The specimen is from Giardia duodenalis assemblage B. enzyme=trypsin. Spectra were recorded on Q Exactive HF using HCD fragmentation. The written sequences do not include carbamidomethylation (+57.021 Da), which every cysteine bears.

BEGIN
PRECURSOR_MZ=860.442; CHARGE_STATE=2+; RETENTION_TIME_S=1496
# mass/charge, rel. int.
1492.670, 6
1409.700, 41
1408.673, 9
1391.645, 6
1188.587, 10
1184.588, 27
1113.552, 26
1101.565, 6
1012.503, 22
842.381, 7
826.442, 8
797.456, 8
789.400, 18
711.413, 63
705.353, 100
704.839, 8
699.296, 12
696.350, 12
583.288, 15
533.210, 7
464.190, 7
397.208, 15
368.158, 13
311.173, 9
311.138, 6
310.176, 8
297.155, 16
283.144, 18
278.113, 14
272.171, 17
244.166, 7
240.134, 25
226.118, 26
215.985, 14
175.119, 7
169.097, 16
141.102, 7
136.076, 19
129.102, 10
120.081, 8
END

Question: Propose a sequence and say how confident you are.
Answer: AAPAPQATGEDPQTLPR (probable, 90%)

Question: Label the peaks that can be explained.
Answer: internal AP-CO (141.10) | internal AP (169.10) | y1 (175.12) | internal PQ (226.12) | b3 (240.13) | y2 (272.17) | internal APQ (297.16) | b4 (311.17) | y13-H2O++ (696.35) | y13++ (705.35) | y6 (711.41) | y15++ (789.40) | y7 (826.44) | y9 (1012.50) | y10 (1113.55) | y11 (1184.59) | y13 (1409.70)

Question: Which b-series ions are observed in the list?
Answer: b3 and b4.

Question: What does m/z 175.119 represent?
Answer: m/z 175.119 is assigned as y1, that is, the last residue (R), charge 1+.